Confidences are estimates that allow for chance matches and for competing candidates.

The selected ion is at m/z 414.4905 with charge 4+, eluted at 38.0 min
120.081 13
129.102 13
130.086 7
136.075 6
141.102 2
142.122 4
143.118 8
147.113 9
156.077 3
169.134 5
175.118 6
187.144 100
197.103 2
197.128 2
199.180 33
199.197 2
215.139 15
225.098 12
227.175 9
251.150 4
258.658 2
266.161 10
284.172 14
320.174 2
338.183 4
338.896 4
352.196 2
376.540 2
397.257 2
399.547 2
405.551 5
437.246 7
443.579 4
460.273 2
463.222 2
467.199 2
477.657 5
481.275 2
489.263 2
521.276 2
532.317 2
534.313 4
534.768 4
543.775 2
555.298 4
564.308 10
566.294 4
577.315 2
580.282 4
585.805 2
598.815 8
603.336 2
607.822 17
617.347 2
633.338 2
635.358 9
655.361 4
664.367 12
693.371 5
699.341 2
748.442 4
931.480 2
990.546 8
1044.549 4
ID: TLLLSHNQITHIHK 0.99
Chemical formula: C74H123N23O20
Precursor mass error: +0.9 ppm
Share of listed intensity explained: 74%
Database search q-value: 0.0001
Source protein: Toll-like receptor 13 (Tlr13, Q6R5N8)
Residues: 178-191
Organism: Mus musculus
Fragment ions:
187.144  a(2)
199.180  internal LL-CO
607.822  y(10)²⁺
215.139  b(2)
284.172  y(2)
129.102  y(1)-H2O
225.098  internal SH
664.367  y(11)²⁺
266.161  y(2)-H2O
564.308  y(9)²⁺
147.113  y(1)
227.175  internal LL
635.358  y(5)
598.815  y(10)-H2O²⁺
990.546  y(8)
130.086  y(1)-NH3
405.551  y(10)³⁺
655.361  y(11)-H2O²⁺
251.150  internal HI
555.298  y(9)-H2O²⁺
338.183  internal LSH
534.313  y(4)
748.442  y(6)
467.199  internal SHNQ
376.540  y(9)³⁺
617.347  y(5)-H2O
352.196  internal ITH
197.103  internal SH-CO
197.128  b(2)-H2O
397.257  y(3)
320.174  internal LSH-H2O

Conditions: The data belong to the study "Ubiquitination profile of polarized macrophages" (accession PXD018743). Organism: Mus musculus. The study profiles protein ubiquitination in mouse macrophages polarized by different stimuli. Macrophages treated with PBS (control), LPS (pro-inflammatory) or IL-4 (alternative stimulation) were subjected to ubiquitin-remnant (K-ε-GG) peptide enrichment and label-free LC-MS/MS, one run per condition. The sample: material: macrophages; treatment: lipopolysaccharide; extract: K-ε-GG ubiquitin remnant peptide enrichment. Digestion protease: trypsin. Instrument and fragmentation method: Q Exactive, HCD.